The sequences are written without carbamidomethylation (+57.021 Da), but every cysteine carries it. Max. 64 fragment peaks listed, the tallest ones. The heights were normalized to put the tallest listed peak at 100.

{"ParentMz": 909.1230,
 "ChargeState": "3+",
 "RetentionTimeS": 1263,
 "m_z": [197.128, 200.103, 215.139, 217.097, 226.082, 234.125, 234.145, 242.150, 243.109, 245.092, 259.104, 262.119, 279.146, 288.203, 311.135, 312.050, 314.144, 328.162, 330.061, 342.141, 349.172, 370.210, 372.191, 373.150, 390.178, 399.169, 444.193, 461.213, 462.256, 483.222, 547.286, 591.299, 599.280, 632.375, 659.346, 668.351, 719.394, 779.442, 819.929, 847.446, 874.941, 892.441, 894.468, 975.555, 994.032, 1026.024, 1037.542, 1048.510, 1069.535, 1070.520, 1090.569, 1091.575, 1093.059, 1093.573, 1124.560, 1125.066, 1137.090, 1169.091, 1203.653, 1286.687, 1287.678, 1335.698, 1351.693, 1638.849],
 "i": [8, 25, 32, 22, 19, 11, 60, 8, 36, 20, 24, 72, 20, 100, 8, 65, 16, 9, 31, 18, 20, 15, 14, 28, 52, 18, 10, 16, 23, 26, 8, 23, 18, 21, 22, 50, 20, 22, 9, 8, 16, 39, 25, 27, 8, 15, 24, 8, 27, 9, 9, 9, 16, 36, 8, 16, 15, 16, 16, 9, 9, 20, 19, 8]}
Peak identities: 234.145 (y2); 349.172 (y3); 462.256 (y4); 591.299 (y5); 719.394 (y6); 847.446 (y7); 975.555 (y8); 1090.569 (y9); 1203.653 (y10); 262.119 (b2); 390.178 (b3); 461.213 (b4); 1286.687 (y11-CH4SO); 874.941 (y15-NH3++); 1124.560 (y20-NH3++); 245.092 (b2-NH3); 373.150 (b3-NH3); 444.193 (b4-NH3); 234.125 (a2); 259.104 (int SGN); 314.144 (int NQA); 328.162 (int QAQ); 1091.575 (y9 isotope); 1125.066 (y20-NH3++ isotope)
Putative IDs:
  FNQAQSGNIQSTVM(+15.99)LDKQKELDSK | confident
Calculated monoisotopic mass: 2724.3389 Da
Precursor mass error: +3.0 ppm
Share of listed intensity explained: 36%
Protein match: Signal transducer and activator of transcription 1-alpha/beta (STAT1, P42224)
Residues: 122-145
Taxon: Homo sapiens
Measured neutral mass: 2724.347 Da
Residues whose order the peaks leave open: F1-N2, Q5-M14, S23-K24

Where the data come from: Sample origin: Homo sapiens. Conditions of this sample: material: lung tissue; clinical group: lung squamous cell carcinoma tumor; method: label-free LC-MS/MS, Q Exactive, basic reversed-phase fractionation; fraction: bRPLC fraction 05. The protein sample was treated with trypsin for digestion. Fragmentation | HCD.